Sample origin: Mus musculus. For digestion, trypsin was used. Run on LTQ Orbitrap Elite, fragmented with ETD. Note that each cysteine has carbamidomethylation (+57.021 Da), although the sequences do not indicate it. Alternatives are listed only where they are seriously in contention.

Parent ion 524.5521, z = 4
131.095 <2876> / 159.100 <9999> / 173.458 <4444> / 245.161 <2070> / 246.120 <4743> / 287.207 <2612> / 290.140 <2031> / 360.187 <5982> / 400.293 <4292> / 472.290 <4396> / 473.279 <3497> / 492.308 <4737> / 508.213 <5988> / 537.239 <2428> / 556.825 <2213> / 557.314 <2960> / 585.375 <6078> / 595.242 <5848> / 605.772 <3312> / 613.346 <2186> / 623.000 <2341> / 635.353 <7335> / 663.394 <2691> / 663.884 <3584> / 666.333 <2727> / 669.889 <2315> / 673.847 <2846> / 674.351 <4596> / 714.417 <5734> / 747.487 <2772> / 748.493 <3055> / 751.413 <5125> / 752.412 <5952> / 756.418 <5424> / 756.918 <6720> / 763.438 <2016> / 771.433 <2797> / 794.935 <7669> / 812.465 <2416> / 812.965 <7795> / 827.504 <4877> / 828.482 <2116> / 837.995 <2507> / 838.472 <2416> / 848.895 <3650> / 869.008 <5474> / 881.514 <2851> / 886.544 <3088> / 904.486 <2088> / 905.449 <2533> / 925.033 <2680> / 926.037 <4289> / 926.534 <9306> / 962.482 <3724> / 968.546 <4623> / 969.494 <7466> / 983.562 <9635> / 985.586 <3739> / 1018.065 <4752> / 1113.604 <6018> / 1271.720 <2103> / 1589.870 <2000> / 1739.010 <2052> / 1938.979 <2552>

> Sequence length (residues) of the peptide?
18 residues in total.

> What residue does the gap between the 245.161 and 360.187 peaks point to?
Observed 115.026, residue mass 115.027, matched to aspartate (D).

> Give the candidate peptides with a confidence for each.
#1 NIDLVAQRGERLELLIDK, very high

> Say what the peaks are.
131.095 = z1, 246.120 = z2, 472.290 = z4, 585.375 = z5, 714.417 = z6, 827.504 = z7, 492.308 = z8^2, 556.825 = z9^2, 663.394 = z11^2, 812.465 = z14^2, 869.008 = z15^2, 926.534 = z16^2, 245.161 = c2, 360.187 = c3, 473.279 = c4, 771.433 = c7, 1113.604 = c10, 557.314 = c10^2, 635.353 = c11^2, 756.418 = c13^2, 812.965 = c14^2, 926.037 = c16^2, 983.562 = c17^2, 756.918 = c13^2+i

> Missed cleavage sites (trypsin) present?
n = 2; after R8 and R11.

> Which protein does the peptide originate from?
Vesicle-associated membrane protein 7 (Vamp7, P70280), residues 143 to 160.

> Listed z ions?
z1, z2, z4, z5, z6, z7, z8, z9, z11, z14, z15 and z16.

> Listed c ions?
c2, c3, c4, c7, c10, c11, c13, c14, c16 and c17.